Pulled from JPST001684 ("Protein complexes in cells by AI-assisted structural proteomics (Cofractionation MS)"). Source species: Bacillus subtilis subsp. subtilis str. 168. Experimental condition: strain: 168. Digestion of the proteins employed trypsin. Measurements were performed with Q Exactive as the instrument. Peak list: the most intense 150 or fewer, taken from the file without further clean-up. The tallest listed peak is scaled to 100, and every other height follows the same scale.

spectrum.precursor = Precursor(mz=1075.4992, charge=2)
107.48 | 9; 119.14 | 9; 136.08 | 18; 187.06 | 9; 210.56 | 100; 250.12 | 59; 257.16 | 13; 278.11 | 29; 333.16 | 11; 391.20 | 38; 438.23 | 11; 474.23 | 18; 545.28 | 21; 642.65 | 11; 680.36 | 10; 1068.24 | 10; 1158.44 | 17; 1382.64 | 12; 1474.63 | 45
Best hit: NYLTALGYDTENDELYQK (90%)
Modified residues: none
Monoisotopic mass: 2148.9851 Da
Backbone bonds with an ion: 5 of 17
Organism: Bacillus subtilis
Observed mass: 2148.984 Da
Residues whose order the peaks leave open: N1-Y2, T4-L6, G7-D13, E14-L15, Y16-K18
Ions assigned: Imm-Y 136.08; a2 250.12; y2-H2O 257.16; b2 278.11; b3 391.20; y3 438.23; b4-H2O 474.23; y5 680.36; y12 1474.63